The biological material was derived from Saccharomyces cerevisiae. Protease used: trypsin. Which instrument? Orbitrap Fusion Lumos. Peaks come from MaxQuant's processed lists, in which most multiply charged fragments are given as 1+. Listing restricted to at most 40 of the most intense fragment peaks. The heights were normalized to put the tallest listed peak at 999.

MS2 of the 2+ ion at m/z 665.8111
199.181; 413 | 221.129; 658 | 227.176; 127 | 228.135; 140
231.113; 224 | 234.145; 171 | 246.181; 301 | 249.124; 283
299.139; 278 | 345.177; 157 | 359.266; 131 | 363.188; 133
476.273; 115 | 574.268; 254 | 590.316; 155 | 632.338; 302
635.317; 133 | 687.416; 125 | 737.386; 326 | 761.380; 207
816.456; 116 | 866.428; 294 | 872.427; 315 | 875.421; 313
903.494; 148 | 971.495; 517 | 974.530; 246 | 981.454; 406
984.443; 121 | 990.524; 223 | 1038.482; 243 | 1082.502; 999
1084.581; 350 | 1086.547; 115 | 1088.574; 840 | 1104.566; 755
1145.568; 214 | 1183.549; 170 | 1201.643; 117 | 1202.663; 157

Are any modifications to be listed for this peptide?
None.

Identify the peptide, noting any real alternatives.
FTTDEFNIESK (firm, 99%)

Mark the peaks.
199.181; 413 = ? | 221.129; 658 = a2 | 227.176; 127 = ? | 228.135; 140 = ?
231.113; 224 = b2-H2O | 234.145; 171 = y2 | 246.181; 301 = ? | 249.124; 283 = b2
299.139; 278 = ? | 345.177; 157 = y3-H2O | 359.266; 131 = ? | 363.188; 133 = y3
476.273; 115 = y4 | 574.268; 254 = ? | 590.316; 155 = y5 | 632.338; 302 = ?
635.317; 133 = ? | 687.416; 125 = ? | 737.386; 326 = y6 | 761.380; 207 = ?
816.456; 116 = ? | 866.428; 294 = y7 | 872.427; 315 = ? | 875.421; 313 = ?
903.494; 148 = ? | 971.495; 517 = ? | 974.530; 246 = ? | 981.454; 406 = y8
984.443; 121 = ? | 990.524; 223 = ? | 1038.482; 243 = ? | 1082.502; 999 = y9
1084.581; 350 = ? | 1086.547; 115 = ? | 1088.574; 840 = ? | 1104.566; 755 = ?
1145.568; 214 = ? | 1183.549; 170 = y10 | 1201.643; 117 = ? | 1202.663; 157 = ?

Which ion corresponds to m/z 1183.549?
What appears at m/z 1183.549 is y10, namely the last 10 residues (TTDEFNIESK), charge 1+.

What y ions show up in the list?
y2, y3, y4, y5, y6, y7, y8, y9 and y10.